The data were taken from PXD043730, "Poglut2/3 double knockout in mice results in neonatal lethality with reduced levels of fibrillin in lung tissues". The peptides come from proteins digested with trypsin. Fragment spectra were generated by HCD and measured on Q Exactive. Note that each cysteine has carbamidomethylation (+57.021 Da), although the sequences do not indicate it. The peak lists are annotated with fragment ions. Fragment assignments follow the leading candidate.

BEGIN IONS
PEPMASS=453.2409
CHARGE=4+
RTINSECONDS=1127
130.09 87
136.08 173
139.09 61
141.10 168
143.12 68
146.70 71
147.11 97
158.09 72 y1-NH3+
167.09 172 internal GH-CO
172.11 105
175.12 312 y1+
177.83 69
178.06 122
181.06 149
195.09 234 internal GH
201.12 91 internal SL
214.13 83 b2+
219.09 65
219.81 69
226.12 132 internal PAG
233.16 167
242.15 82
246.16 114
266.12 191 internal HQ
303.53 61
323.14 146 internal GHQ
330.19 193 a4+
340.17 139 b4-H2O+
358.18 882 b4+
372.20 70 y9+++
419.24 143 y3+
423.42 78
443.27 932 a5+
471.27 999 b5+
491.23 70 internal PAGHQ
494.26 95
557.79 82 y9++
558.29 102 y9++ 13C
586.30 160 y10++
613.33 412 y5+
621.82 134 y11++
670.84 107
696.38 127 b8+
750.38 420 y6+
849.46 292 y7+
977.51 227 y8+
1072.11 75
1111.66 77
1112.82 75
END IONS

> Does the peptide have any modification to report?
Modifications to report: none.

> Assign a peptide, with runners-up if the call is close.
RGGSLPAGHQVHGHMLR
Reliability: almost certain, 99%